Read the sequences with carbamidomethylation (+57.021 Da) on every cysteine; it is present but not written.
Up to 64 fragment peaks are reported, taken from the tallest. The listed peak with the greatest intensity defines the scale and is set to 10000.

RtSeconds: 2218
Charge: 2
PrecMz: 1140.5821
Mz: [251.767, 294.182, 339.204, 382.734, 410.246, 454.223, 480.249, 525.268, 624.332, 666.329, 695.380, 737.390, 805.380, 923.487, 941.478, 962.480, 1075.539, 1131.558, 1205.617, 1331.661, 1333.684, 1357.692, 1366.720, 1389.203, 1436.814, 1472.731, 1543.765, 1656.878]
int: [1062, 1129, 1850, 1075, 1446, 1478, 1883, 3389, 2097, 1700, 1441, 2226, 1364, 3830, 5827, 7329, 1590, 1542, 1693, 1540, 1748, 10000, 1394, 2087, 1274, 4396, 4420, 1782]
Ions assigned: 294.182 y2, 480.249 y4, 666.329 y5, 962.480 y8, 1357.692 y12, 1472.731 y13, 1543.765 y14, 941.478 y17²⁺, 624.332 b6, 923.487 b9, 1205.617 b12, 339.204 int(PQL), 525.268 int(PQLAD)
Best match: LGIDPQLADPANLPQAWADFK (prob. 99%)
Mods: none | Molecular formula: C105H158N26O31 | Calculated mass: 2279.1586 Da | Precursor mass error: -3.9 ppm | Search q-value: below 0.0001

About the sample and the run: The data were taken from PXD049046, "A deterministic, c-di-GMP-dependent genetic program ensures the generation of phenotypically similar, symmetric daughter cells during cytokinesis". Sample source (organism): Myxococcus xanthus. Sample details: material: cells; treatment: biotin 100 µM and cephalexin 35 µg/ml; time: 4 h; medium: 1% CTT liquid medium; extract: streptavidin enrichment of biotinylated proteins, on-bead tryptic digest. Digestion protease: trypsin. Spectra from Orbitrap Exploris 480, fragmentation method HCD.